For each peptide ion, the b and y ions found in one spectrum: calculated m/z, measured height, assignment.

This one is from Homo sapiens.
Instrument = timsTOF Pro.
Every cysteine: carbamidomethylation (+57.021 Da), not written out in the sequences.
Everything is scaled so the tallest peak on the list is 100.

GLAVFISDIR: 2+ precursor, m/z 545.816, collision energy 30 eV
242.150 = 64% (b3+);
288.203 = 76% (y2+);
341.218 = 25% (b4+);
403.230 = 47% (y3+);
488.287 = 39% (b5+);
490.262 = 75% (y4+);
603.346 = 87% (y5+);
750.414 = 100% (y6+);
849.483 = 71% (y7+);
920.520 = 58% (y8+)

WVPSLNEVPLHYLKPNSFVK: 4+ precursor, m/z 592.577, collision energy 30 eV
410.240 = 88% (y7++);
616.843 = 50% (y10++);
673.385 = 38% (y11++);
691.377 = 27% (y6+);
721.911 = 56% (y12++);
819.472 = 46% (y7+);
835.967 = 24% (y14++);
892.988 = 100% (y15++);
932.556 = 64% (y8+);
993.046 = 40% (y17++);
1095.620 = 13% (y9+);
1232.679 = 60% (y10+)

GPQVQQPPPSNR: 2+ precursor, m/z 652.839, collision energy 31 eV
283.140 = 13% (b3+);
289.162 = 17% (y2+);
376.194 = 11% (y3+);
382.208 = 16% (b4+);
473.247 = 31% (y4+);
510.267 = 27% (b5+);
570.299 = 29% (y5+);
638.326 = 13% (b6+);
667.352 = 100% (y6+);
795.411 = 26% (y7+);
832.431 = 16% (b8+);
923.469 = 26% (y8+);
1022.538 = 14% (y9+);
1130.559 = 22% (b11+)

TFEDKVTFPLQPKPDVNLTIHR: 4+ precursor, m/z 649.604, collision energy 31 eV
378.166 = 44% (b3+);
425.262 = 92% (y3+);
493.193 = 49% (b4+);
526.310 = 47% (y4+);
596.844 = 100% (y10++);
645.370 = 61% (y11++);
720.356 = 20% (b6+);
814.468 = 36% (y14++);
821.404 = 30% (b7+);
968.472 = 21% (b8+);
1192.680 = 40% (y10+)

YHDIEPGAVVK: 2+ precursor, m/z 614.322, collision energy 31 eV
416.156 = 32% (b3+);
570.361 = 67% (y6+);
699.404 = 56% (y7+);
755.336 = 33% (b6+);
812.488 = 67% (y8+);
883.394 = 100% (b8+);
927.515 = 87% (y9+);
982.463 = 14% (b9+);
1081.531 = 76% (b10+)

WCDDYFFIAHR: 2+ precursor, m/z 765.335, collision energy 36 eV
312.178 = 45% (y2+);
347.117 = 71% (b2+);
383.215 = 100% (y3+);
462.144 = 55% (b3+);
496.299 = 55% (y4+);
577.171 = 35% (b4+);
643.367 = 71% (y5+);
740.234 = 51% (b5+);
790.436 = 83% (y6+);
887.303 = 61% (b6+);
953.499 = 10% (y7+);
1034.371 = 40% (b7+);
1068.526 = 26% (y8+);
1183.553 = 44% (y9+);
1343.584 = 45% (y10+);
1355.551 = 24% (b10+)

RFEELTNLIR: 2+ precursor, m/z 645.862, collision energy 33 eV
401.287 = 66% (y3+);
562.262 = 100% (b4+);
729.462 = 37% (y6+);
858.504 = 46% (y7+);
890.437 = 36% (b7+);
987.547 = 32% (y8+);
1003.521 = 53% (b8+);
1116.605 = 34% (b9+)

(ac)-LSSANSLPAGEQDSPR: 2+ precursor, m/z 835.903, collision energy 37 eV
272.172 = 51% (y2+);
602.278 = 50% (b6+);
602.289 = 57% (y5+);
788.353 = 39% (y7+);
859.390 = 38% (y8+);
1270.602 = 100% (y12+)

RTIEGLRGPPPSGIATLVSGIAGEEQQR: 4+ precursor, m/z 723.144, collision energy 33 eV
345.164 = 10% (y5++);
371.240 = 37% (b3+);
537.762 = 69% (y10++);
587.297 = 73% (y11++);
643.839 = 85% (y12++);
729.881 = 22% (y14++);
802.449 = 100% (b16++);
858.991 = 62% (b17++);
908.526 = 17% (b18++);
1074.517 = 48% (y10+);
1173.586 = 20% (y11+)

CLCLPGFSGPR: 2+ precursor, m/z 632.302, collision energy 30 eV
272.172 = 53% (y2+);
274.122 = 44% (b2+);
416.225 = 58% (y4+);
434.153 = 49% (b3+);
547.237 = 39% (b4+);
563.294 = 20% (y5+);
620.315 = 39% (y6+);
717.368 = 100% (y7+);
830.452 = 29% (y8+);
935.411 = 13% (b8+);
990.483 = 54% (y9+);
1103.567 = 15% (y10+)

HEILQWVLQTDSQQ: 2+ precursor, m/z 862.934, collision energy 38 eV
275.135 = 85% (y2+);
362.167 = 63% (y3+);
380.193 = 64% (b3+);
477.194 = 69% (y4+);
493.277 = 69% (b4+);
578.242 = 100% (y5+);
621.336 = 47% (b5+);
706.300 = 56% (y6+);
807.415 = 12% (b6+);
819.384 = 50% (y7+);
906.483 = 63% (b7+);
918.453 = 72% (y8+);
1019.567 = 77% (b8+);
1104.532 = 78% (y9+);
1147.626 = 12% (b9+);
1232.591 = 12% (y10+);
1248.674 = 97% (b10+);
1363.700 = 42% (b11+);
1450.733 = 12% (b12+);
1578.791 = 47% (b13+)

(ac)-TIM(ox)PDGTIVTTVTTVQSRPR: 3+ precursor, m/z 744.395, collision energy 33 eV
404.185 = 100% (b3+);
501.238 = 11% (b4+);
843.480 = 25% (y7+);
865.973 = 37% (y16++);
914.500 = 33% (y17++)

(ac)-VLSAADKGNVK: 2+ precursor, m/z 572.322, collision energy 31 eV
255.170 = 42% (b2+);
360.224 = 58% (y3+);
417.246 = 22% (y4+);
545.341 = 43% (y5+);
660.367 = 10% (y6+);
731.405 = 11% (y7+);
802.442 = 66% (y8+);
889.474 = 100% (y9+);
1002.558 = 51% (y10+)